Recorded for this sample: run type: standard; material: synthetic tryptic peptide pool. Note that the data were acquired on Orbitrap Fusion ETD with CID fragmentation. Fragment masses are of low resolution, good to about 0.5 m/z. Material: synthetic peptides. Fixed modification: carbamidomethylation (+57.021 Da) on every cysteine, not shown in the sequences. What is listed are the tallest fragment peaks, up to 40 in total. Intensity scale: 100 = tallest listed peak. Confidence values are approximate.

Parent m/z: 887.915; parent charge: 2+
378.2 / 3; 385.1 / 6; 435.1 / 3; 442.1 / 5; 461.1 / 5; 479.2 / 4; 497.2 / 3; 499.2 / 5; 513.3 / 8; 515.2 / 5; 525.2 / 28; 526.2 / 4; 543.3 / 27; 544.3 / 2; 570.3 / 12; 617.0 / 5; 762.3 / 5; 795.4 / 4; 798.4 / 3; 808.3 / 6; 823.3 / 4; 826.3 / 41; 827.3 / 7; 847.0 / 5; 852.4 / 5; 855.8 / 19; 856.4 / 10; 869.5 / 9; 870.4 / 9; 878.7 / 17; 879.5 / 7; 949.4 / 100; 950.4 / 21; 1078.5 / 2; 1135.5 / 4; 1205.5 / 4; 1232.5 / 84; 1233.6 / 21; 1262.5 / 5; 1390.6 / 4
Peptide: (+42.01)-PGGMGTPGEPGPQGPPGSR, 99%
Matched intensity: 82%
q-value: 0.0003
Peak labels:
513.3,y5
570.3,y6
795.4,y8
852.4,y9
949.4,y10
1078.5,y11
1135.5,y12
1232.5,y13
617.0,y13++
1390.6,y15
385.1,b4
442.1,b5
543.3,b6
826.3,b9
1205.5,b13
1262.5,b14
525.2,b6-H2O
808.3,b9-H2O
515.2,a6
798.4,a9
878.7,parent-H2O++
544.3,b6 iso1
827.3,b9 iso1
950.4,y10 iso1
1233.6,y13 iso1